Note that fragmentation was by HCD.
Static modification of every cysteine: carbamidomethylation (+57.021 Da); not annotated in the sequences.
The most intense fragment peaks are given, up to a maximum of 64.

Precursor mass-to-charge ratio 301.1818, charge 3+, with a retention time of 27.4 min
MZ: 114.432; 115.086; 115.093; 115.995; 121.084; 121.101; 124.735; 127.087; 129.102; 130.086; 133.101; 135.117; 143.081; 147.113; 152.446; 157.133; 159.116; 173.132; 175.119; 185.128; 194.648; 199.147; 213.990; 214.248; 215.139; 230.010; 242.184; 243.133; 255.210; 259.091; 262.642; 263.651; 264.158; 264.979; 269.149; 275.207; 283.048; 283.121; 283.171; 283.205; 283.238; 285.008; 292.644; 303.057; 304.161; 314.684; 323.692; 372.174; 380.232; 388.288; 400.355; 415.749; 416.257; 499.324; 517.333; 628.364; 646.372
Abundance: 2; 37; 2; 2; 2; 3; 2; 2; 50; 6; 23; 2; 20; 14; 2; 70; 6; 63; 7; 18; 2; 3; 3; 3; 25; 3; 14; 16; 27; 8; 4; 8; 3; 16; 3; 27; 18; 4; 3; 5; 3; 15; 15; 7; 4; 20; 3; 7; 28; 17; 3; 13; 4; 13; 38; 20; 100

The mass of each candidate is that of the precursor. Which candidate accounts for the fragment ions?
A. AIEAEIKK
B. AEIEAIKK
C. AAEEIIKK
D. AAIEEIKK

It is D, AAIEEIKK. Matched b and y ions by option: 7 for A, 5 for B, 7 for C and 10 for D.

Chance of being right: 99%
Identified fragments:
115.086	a2
129.102	y1-18
130.086	y1-17
143.081	b2
147.113	y1
157.133	internal-AI-28
185.128	internal-AI
194.648	y3^2
215.139	internal-IE-28
242.184	internal-IK
243.133	internal-IE
259.091	internal-EE
275.207	y2
314.684	y5-18^2
323.692	y5^2
372.174	internal-IEE
380.232	y6^2
388.288	y3
415.749	y7^2
499.324	y4-18
517.333	y4
628.364	y5-18
646.372	y5